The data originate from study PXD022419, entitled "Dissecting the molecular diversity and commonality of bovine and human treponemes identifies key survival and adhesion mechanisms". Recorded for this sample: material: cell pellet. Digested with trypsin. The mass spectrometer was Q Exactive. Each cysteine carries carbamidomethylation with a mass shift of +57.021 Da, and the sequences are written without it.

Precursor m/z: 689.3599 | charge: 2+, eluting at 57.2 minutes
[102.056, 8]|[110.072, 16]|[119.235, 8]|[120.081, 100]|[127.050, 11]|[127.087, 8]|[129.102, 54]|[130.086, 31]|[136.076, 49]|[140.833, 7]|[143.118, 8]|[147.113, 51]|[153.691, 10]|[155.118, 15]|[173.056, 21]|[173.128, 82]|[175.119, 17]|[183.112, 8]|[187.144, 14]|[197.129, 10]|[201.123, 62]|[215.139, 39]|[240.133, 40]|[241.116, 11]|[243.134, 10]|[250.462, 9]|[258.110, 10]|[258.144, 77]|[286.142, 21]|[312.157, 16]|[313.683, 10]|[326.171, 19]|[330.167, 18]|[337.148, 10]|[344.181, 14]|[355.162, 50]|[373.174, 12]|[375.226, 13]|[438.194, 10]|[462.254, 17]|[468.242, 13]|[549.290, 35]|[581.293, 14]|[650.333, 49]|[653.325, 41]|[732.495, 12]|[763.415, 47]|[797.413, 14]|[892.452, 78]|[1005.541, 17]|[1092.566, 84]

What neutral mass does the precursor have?
1376.705 Da, from (m/z − 1.00728) × 2.

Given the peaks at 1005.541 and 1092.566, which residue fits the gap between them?
Observed difference: 87.025. Matching residue: serine (S). Residue mass: 87.032.

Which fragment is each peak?
147.113 [y1]; 375.226 [y3]; 462.254 [y4]; 549.290 [y5]; 650.333 [y6]; 763.415 [y7]; 892.452 [y8]; 1005.541 [y9]; 1092.566 [y10]; 173.056 [b2]; 286.142 [b3]; 373.174 [b4]; 129.102 [y1-H2O]; 130.086 [y1-NH3]; 355.162 [b4-H2O]; 468.242 [b5-H2O]; 258.144 [a3]; 173.128 [internal-IS-CO]; 183.112 [internal-IS-H2O]; 187.144 [internal-LT-CO]; 197.129 [internal-LT-H2O]; 201.123 [internal-IS]; 215.139 [internal-LT]; 243.134 [internal-IE]; 312.157 [internal-SIE-H2O]; 326.171 [internal-ELT-H2O]; 330.167 [internal-SIE]; 344.181 [internal-ELT]; 102.056 [immonium E]

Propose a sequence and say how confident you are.
N(deam)GISIELTSSVEK 0.99

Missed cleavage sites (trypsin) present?
There are none.

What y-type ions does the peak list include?
y1, y3, y4, y5, y6, y7, y8, y9 and y10.

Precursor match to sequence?
Calculated m/z 689.3590 implies an error of +1.3 ppm.